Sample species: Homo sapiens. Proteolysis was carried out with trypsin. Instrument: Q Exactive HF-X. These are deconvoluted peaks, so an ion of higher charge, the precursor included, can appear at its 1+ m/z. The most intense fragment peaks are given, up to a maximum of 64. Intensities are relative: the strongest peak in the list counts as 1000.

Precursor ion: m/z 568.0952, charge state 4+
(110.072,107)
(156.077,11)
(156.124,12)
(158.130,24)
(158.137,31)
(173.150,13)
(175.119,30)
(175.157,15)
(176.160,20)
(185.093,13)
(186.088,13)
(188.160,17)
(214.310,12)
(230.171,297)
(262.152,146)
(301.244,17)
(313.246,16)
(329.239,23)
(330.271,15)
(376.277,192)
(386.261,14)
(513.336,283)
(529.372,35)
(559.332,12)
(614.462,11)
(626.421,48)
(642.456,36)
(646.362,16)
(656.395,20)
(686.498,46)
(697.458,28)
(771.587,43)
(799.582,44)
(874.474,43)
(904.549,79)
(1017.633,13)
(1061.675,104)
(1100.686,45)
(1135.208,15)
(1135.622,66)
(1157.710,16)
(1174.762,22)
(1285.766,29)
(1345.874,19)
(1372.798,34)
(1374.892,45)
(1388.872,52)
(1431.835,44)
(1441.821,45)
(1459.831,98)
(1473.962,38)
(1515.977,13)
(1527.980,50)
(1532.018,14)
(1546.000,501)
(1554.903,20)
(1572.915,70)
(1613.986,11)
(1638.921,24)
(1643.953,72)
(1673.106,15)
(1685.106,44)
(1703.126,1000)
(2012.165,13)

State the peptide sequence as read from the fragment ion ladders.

Since the precursor at m/z 568.0952 has charge 4+, its neutral mass is 2268.352 Da.

The y-ion series, read from the C-terminus, with a start of 19.018 (water plus a proton):
y1 376.277: +357.259 = K(+229.16)
y2 513.336: +137.059 = H
y3 626.421: +113.085 = L/I
y4 697.458: +71.037 = A
y 1613.986: +916.528 = an unread stretch
What remains between the final y ion and the whole peptide (MH+)? 655.37 = an unread stretch

In the b series, reading runs from the N-terminus and begins at a proton (1.007):
b2 185.093: +184.086 = possibly P + S
b4 656.395: +471.302 = possibly K(+229.16) + N
b6 1100.686: +444.291 = possibly K(+229.16) + S
b7 1157.710: +57.024 = G
b8 1285.766: +128.056 = Q
b9 1372.798: +87.032 = S
b10 1459.831: +87.033 = S
b11 1572.915: +113.084 = L/I
b12 1643.953: +71.038 = A
(MH+ - H2O) less the final b ion: 607.40 = an unread stretch

These singly charged ions give only part of the sequence: [184.086][471.302][444.291]GQSSLALHK(tmt). I and L are not distinguished.

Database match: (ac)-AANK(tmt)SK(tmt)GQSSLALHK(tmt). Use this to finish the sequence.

184.086 Da is (ac)-AA, whose residues add up to 184.085.
471.302 Da is NK(tmt), whose residues add up to 471.301.
444.291 Da is SK(tmt), whose residues add up to 444.290.
Peptide mass: 2268.352 Da (calculated).

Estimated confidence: firm, 99%
Peak identities:
- H immonium, 110.072
- b2, 185.093
- whole tag, 230.171
- y1, 376.277
- y2, 513.336
- y3, 626.421
- b4, 656.395
- y4, 697.458
- b6, 1100.686
- b7, 1157.710
- b8, 1285.766
- b9, 1372.798
- a10, 1431.835
- b10-18, 1441.821
- b10, 1459.831
- b11-18, 1554.903
- b11, 1572.915
- y11, 1613.986
- b12, 1643.953